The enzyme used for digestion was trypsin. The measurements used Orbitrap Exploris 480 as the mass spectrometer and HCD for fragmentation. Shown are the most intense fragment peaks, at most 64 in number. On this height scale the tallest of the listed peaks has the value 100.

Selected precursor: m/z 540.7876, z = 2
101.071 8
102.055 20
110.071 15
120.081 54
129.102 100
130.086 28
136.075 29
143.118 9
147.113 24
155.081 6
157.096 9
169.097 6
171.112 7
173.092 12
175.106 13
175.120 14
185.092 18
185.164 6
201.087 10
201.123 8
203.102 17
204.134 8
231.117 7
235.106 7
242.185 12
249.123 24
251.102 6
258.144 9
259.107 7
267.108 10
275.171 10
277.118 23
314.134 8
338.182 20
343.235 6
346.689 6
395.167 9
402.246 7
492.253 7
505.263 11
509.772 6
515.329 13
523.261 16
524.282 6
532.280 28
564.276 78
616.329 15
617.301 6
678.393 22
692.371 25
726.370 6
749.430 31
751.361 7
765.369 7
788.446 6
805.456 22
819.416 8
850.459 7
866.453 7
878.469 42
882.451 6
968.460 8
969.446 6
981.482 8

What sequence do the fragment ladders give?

The precursor at m/z 540.7876 with charge 2+ has a neutral mass of 1079.561 Da.

In the y series, reading runs from the C-terminus and begins at water plus a proton (19.018):
y1 175.120: +156.102 = R
y3 402.246: +227.126 = tentatively A + R, or L/I + N, or Q + V, order unknown
y4 515.329: +113.083 = L/I
y5 678.393: +163.064 = Y
y6 749.430: +71.037 = A
y7 878.469: +129.039 = E
The last y ion falls 202.10 short of MH+, which corresponds to possibly T + T

That gives [202.10 Da]EAYL[227.126 Da]R; these steps do not settle the rest. Leu and Ile weigh the same, so both are written L.

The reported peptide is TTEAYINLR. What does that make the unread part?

Gap 202.10 -> TT (202.095)
Gap 227.126 -> NL (227.127)
Its calculated mass is 1079.561 Da, and the precursor gives 1079.561.

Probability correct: 0.99
Annotation: 102.055 [immonium E], 136.075 [immonium Y], 175.106 [a2], 175.120 [y1], 185.092 [b2-H2O], 203.102 [b2], 314.134 [b3-H2O], 402.246 [y3], 515.329 [y4], 678.393 [y5], 749.430 [y6], 878.469 [y7]